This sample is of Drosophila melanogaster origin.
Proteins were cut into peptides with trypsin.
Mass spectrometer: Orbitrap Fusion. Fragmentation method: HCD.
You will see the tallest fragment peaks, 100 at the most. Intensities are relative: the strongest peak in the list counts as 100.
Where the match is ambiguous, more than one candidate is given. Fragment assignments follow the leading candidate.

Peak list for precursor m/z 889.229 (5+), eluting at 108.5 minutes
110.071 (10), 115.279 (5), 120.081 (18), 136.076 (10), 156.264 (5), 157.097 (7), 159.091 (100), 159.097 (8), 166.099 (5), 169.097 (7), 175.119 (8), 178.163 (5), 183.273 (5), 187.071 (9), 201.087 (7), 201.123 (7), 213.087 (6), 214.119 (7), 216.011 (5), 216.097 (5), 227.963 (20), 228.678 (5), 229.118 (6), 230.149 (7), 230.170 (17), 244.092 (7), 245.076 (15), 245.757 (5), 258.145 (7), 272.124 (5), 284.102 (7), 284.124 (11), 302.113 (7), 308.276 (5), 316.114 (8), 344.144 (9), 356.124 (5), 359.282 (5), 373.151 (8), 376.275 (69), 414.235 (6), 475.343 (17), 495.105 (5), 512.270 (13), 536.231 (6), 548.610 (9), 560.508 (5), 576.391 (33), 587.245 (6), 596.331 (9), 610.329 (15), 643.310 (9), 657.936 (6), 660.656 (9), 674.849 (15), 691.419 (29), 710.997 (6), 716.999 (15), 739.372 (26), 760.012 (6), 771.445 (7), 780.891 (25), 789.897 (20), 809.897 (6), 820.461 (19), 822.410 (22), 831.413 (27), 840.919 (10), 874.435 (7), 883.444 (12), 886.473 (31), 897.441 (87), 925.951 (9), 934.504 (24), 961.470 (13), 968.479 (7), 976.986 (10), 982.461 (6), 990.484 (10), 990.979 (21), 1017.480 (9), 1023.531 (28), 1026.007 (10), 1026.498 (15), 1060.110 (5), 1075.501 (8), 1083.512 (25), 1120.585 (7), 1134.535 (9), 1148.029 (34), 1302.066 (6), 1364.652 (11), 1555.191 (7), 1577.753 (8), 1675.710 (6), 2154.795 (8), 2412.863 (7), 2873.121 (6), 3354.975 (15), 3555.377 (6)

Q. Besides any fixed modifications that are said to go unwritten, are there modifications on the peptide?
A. Yes, list a TMT 6/10/11-plex tag on the N-terminus and a TMT 6/10/11-plex tag on K36.

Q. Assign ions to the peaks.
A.
376.28 y1 +K(+229.16)
475.34 y2 +V
576.39 y3 +T
691.42 y4 +D
820.46 y5 +E
934.50 y6 +N
1364.65 y9 +EDW
1577.75 y12 +GGV
771.45 b5
886.47 b6 +D
1023.53 b7 +H
512.27 b7^2
1120.59 b8 +P
610.33 b9^2 +V
674.85 b10^2 +E
739.37 b11^2 +E
789.90 b12^2 +T
897.44 b14^2 +TN
990.48 b15^2 +W
1026.01 b16^2 +A
1083.51 b17^2 +D
1148.03 b18^2 +E
780.89 b12-H2O^2
831.41 b13-H2O^2
1017.48 b16-NH3^2
157.10 internal-VG
187.07 internal-AD
201.09 internal-EA
201.12 internal-TV
214.12 internal-VGG
216.10 internal-TN
229.12 internal-VE
244.09 internal-NE
245.08 internal-DE
258.15 internal-TVG
272.12 internal-AAE
302.11 internal-DW
316.11 internal-ADE
344.14 internal-DEV
373.15 internal-WAD
110.07 H immonium
159.09 W immonium
230.17 cleaved tag
990.98 b15^2 iso1

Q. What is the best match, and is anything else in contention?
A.
  (+229.16)-IEEAVDHPVEETTNWADEVAAETVGGVEDWNEDTVK(+229.16), probability 0.99

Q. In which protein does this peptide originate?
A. Small ribosomal subunit protein uS2 (sta, P38979), residues 226 to 261 (shared; other genes: 1).

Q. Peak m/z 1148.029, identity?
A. m/z 1148.029 represents b18^2, namely the first 18 residues (IEEAVDHPVEETTNWADE), charge 2+.